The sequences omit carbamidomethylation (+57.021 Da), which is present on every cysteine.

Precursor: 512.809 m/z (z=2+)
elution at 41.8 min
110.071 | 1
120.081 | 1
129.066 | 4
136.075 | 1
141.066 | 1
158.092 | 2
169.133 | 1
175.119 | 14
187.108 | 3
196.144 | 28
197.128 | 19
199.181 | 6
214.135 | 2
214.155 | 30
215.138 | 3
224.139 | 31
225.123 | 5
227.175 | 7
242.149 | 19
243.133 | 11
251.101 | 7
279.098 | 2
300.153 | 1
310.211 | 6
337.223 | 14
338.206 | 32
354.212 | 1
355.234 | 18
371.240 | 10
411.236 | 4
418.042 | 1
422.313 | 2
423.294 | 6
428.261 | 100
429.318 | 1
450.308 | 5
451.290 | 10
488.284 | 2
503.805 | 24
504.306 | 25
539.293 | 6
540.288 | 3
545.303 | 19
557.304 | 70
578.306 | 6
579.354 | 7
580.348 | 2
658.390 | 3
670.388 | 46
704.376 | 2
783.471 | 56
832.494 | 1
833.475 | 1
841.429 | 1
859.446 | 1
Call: QLLLEGPVR
Assignment confidence: confident
Not ruled out: none found
Chemical formula: C46H81N13O13 | Protein match: Pleckstrin homology domain-containing family G member 6 (PLEKHG6, Q3KR16) | Taxon: Homo sapiens | Precursor neutral mass: 1023.603 Da
Marked peaks:
158.092	y1-NH3+
169.133	PV-CO internal
175.119	y1+
197.128	PV internal
199.181	LL-CO internal
214.155	a2+
215.138	LE-CO internal
224.139	b2-H2O+
225.123	b2-NH3+
227.175	LL internal
242.149	b2+
243.133	LE internal
300.153	LEG internal
337.223	b3-H2O+
338.206	b3-NH3+
354.212	y3-NH3+
355.234	b3+
371.240	y3+
411.236	y4-NH3+
428.261	y4+
450.308	b4-H2O+
451.290	b4-NH3+
503.805	parent-H2O++
504.306	parent-H2O++ iso1
539.293	y5-H2O+
557.304	y5+
579.354	b5-H2O+
670.388	y6+
783.471	y7+
832.494	b8-H2O+
833.475	b8-NH3+

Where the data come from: Taxonomy: Homo sapiens. Proteins were subjected to digestion with trypsin. Fragmentation method: HCD.